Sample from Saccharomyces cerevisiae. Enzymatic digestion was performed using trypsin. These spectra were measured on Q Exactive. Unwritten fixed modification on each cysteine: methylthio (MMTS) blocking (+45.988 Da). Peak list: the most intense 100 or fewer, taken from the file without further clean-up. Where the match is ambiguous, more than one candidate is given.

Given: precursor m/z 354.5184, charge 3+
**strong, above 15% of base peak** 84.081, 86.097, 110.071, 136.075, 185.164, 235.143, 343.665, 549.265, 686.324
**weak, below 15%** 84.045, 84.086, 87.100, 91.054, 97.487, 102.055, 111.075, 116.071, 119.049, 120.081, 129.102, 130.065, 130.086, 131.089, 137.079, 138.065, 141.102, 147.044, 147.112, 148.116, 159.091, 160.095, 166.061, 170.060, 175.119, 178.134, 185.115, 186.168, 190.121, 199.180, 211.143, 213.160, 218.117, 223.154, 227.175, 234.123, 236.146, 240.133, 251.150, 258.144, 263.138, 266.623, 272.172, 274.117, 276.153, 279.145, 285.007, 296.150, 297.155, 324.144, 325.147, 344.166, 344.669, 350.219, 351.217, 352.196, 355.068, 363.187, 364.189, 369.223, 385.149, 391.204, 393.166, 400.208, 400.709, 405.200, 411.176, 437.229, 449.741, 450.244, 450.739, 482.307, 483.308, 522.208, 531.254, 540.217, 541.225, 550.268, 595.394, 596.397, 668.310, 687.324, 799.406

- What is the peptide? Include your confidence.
  YVIHWSEK 0.99

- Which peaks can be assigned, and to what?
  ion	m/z
y_1	147.11
y_2	276.15
y_3	363.19
y_4	549.27
y_5	686.32
y_5²⁺	343.67
y_6	799.41
y_6²⁺	400.21
y_7²⁺	449.74
b_2	263.14
y_1-H2O	129.10
y_1-NH3	130.09
y_2-H2O	258.14
y_4-H2O	531.25
y_4-NH3²⁺	266.62
y_5-H2O	668.31
y_6-H2O²⁺	391.20
a_2	235.14
int VI-CO	185.16
int VI	213.16
int IH-CO	223.15
int IH	251.15
int WS	274.12
int HW-CO	296.15
int HW	324.14
int VIH	350.22
int HWS-H2O	393.17
int HWS	411.18
int IHW	437.23
int HWSE	540.22
E-H2O immonium	84.05
K-NH3 immonium	84.08
L/I immonium	86.10
E immonium	102.06
H immonium	110.07
Y immonium	136.08
W immonium	159.09
L/I immonium M+1	87.10
H immonium M+1	111.08
y_1-NH3 M+1	131.09
Y immonium M+1	137.08
y_1 M+1	148.12
W immonium M+1	160.10
int VI-CO M+1	186.17
a_2 M+1	236.15
int HW-CO M+1	297.16
int HW M+1	325.15
y_5²⁺ M+1	344.17
y_5²⁺ M+2	344.67
y_3 M+1	364.19
y_6²⁺ M+1	400.71
y_7²⁺ M+1	450.24
y_4 M+1	550.27
y_5 M+1	687.32

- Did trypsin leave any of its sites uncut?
  Missed sites: 0.

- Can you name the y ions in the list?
  y1, y2, y3, y4, y5, y6 and y7.